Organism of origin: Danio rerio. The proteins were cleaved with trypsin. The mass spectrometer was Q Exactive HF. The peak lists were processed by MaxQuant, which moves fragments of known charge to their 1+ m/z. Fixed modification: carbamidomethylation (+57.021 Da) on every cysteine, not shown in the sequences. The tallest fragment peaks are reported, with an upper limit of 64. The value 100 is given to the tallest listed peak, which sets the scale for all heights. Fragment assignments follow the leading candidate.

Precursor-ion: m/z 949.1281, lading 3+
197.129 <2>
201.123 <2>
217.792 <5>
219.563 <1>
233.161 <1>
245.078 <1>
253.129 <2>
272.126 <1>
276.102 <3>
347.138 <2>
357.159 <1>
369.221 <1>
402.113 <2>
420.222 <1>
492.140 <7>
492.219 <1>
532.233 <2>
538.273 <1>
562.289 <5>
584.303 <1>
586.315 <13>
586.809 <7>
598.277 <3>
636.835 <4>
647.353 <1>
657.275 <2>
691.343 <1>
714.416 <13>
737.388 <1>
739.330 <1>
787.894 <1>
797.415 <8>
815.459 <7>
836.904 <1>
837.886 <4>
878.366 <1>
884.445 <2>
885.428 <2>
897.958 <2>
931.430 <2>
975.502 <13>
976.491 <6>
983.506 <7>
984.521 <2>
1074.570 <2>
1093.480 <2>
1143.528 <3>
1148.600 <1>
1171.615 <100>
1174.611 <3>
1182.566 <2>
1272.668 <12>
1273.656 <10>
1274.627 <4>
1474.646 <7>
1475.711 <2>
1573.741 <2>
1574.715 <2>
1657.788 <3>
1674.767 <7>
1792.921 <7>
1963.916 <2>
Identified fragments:
714.416,y6
815.459,y7
975.502,y8
1074.570,y9
1171.615,y10
586.315,y10++
1272.668,y11
636.835,y11++
584.303,b6
797.415,b8
884.445,b9
983.506,b10
1143.528,b11
1474.646,b14
1573.741,b15
1674.767,b16
837.886,b16++
197.129,PV internal
201.123,VT internal
245.078,ED internal
347.138,SVC internal
357.159,PVC internal
492.140,CSED internal
Rank 1: KAPSEANVSVCSEDVTPVCTPSLLER
Probability correct: 0.90
Mods: only the fixed ones
Chemical formula: C118H197N33O44S2
Monoisotopic mass: 2844.3634 Da
Protein match: MKI67 FHA domain-interacting nucleolar phosphoprotein (nifk, Q8JIY8)
Residues: 196-221
Neutral mass: 2844.362 Da
Order taken from the database: K1-A6, N7-V8, S12-D14, P21-R26